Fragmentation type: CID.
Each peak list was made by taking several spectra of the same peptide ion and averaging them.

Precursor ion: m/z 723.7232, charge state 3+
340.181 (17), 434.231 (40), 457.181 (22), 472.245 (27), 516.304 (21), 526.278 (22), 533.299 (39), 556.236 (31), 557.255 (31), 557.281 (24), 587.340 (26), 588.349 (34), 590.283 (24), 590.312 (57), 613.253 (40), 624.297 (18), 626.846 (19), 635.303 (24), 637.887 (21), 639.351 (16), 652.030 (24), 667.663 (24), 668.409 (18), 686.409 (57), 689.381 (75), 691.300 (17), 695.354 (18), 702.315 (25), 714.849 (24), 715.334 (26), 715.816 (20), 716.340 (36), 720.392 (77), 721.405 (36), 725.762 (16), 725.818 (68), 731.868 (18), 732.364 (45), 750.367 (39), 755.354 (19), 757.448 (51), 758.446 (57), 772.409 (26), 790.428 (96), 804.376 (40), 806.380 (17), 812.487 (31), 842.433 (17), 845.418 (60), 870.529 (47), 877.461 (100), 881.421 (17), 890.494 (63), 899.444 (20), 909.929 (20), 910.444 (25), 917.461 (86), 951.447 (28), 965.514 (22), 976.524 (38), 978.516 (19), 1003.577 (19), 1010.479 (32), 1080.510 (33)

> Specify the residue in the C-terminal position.
Arginine, R.

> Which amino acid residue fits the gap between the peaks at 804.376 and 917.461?
Observed difference: 113.085. Matching residue: leucine or isoleucine (L/I). Residue mass: 113.084.

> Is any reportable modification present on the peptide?
No, nothing to report.

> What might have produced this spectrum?
IAQASEGFIYLVSTVGVTGTR, probability 0.99

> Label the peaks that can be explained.
434.231 = y4 | 533.299 = y5 | 590.312 = y6 | 626.846 = y12²⁺ | 689.381 = y7 | 772.409 = y8-H2O | 790.428 = y8 | 804.376 = b8 | 877.461 = y9 | 899.444 = b9-H2O | 917.461 = b9 | 976.524 = y10 | 1080.510 = b10